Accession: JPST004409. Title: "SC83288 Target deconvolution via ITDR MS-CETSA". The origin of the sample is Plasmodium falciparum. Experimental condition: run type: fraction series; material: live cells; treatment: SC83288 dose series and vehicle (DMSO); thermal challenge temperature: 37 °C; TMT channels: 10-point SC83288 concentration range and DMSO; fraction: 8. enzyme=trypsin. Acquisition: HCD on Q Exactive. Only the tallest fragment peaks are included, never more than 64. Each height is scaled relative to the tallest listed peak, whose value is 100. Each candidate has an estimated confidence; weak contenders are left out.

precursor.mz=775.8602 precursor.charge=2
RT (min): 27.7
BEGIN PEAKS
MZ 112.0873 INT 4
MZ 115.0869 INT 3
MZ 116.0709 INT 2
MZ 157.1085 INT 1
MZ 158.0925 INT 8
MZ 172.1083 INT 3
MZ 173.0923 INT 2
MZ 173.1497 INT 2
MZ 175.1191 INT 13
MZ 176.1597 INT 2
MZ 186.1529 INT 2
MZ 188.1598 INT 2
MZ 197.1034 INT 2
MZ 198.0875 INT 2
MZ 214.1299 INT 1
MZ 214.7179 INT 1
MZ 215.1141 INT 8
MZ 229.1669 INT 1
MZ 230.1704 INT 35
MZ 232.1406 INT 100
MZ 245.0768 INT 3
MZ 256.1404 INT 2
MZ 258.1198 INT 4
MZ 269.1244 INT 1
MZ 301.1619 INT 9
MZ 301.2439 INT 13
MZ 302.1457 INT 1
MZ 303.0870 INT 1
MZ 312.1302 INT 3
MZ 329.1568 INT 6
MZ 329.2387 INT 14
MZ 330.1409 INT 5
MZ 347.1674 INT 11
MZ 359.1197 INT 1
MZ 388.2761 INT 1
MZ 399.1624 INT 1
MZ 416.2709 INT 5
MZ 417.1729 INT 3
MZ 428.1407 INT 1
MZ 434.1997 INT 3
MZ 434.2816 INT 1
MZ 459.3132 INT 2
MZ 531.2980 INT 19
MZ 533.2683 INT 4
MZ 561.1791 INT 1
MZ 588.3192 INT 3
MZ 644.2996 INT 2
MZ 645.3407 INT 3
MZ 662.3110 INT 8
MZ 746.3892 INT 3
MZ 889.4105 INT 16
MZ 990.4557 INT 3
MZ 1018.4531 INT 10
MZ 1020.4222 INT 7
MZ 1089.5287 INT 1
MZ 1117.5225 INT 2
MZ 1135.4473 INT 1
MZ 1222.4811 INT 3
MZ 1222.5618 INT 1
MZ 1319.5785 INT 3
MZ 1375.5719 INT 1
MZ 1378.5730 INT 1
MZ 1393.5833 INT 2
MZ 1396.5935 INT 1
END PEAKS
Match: (tmt)-VSN(deam)GGEDEVSN(deam)GR (0.99)
Mods: a TMT 6/10/11-plex tag on the N-terminus, deamidation on N3 and deamidation on N11; Molecular formula: C58[13C]4H100N17[15N]O28; Monoisotopic mass: 1549.7059 Da; Precursor mass error: -0.0 ppm; Bonds covered: 11 of 12; Source protein: S-antigen protein (PF10_0343, Q03400); Neutral mass: 1549.706 Da; Order taken from the database: E6-D7
Fragment annotation: y(1)+ = 175.1191, y(2)+ = 232.1406, y(3)+ = 347.1674, y(4)+ = 434.1997, y(5)+ = 533.2683, y(6)+ = 662.3110, y(10)+ = 1020.4222, y(11)+ = 1135.4473, y(12)+ = 1222.4811, b(1)+ = 329.2387, b(2)+ = 416.2709, b(3)+ = 531.2980, b(4)+ = 588.3192, b(5)+ = 645.3407, b(7)+ = 889.4105, b(8)+ = 1018.4531, b(9)+ = 1117.5225, b(11)+ = 1319.5785, y(1)-H2O+ = 157.1085, y(1)-NH3+ = 158.0925, y(2)-H2O+ = 214.1299, y(2)-NH3+ = 215.1141, y(3)-H2O+ = 329.1568, y(3)-NH3+ = 330.1409, y(4)-NH3+ = 417.1729, y(6)-H2O+ = 644.2996, a(1)+ = 301.2439, a(2)+ = 388.2761, a(8)+ = 990.4557, a(9)+ = 1089.5287, int ED = 245.0768, int N(deam)GGE = 359.1197, R-NH3 immonium = 112.0873, whole tag = 230.1704